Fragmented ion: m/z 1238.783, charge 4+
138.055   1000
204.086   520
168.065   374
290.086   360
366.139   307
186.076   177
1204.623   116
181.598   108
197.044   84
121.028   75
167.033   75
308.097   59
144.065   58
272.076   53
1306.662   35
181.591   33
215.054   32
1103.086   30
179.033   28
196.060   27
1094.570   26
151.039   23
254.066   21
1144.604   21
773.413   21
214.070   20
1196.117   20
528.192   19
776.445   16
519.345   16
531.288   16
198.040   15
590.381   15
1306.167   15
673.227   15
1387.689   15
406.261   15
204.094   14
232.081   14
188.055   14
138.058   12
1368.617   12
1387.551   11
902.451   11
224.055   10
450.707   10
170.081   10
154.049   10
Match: (tmtpro)-TLAGEN(HexNAc5Hex5NeuGc3)QTALEIEELNR
Posterior probability: 90%
Calculated monoisotopic mass: 4951.0929 Da
Explained intensity: 80%
Backbone bonds with an ion: 7 of 16
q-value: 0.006
Order not fixed by the main ion series: G4-E5, N6-L10, I12-E13, E14-R17
Peak assignments:
138.055   1000 <HexNAc fragment oxonium>
204.086   520 <HexNAc oxonium>
168.065   374 <HexNAc-2H2O oxonium>
290.086   360 <NeuGc-H2O oxonium>
366.139   307 <HexHexNAc oxonium>
186.076   177 <HexNAc-H2O oxonium>
1204.623   116 <Y1^2>
181.598   108 <?>
197.044   84 <?>
121.028   75 <?>
167.033   75 <?>
308.097   59 <NeuGc oxonium>
144.065   58 <HexNAc fragment oxonium>
272.076   53 <?>
1306.662   35 <Y2^2+i>
181.591   33 <?>
215.054   32 <?>
1103.086   30 <Y0^2>
179.033   28 <?>
196.060   27 <?>
1094.570   26 <?>
151.039   23 <?>
254.066   21 <?>
1144.604   21 <?>
773.413   21 <y6>
214.070   20 <?>
1196.117   20 <?>
528.192   19 <Hex2HexNAc oxonium>
776.445   16 <b5>
519.345   16 <b2>
531.288   16 <y4>
198.040   15 <?>
590.381   15 <b3>
1306.167   15 <Y2^2>
673.227   15 <?>
1387.689   15 <?>
406.261   15 <b1>
204.094   14 <?>
232.081   14 <?>
188.055   14 <?>
138.058   12 <?>
1368.617   12 <?>
1387.551   11 <?>
902.451   11 <y7>
224.055   10 <?>
450.707   10 <?>
170.081   10 <?>
154.049   10 <?>

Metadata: Sample origin: Mus musculus. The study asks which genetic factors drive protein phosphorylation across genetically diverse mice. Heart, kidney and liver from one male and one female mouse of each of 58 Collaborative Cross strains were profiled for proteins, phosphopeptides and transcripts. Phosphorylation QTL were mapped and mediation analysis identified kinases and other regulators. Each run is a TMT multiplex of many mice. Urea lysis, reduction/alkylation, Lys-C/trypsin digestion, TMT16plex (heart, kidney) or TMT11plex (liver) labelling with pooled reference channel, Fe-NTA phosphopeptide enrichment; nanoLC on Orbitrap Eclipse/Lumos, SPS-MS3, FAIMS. The protease here was trypsin. Fragmented by HCD.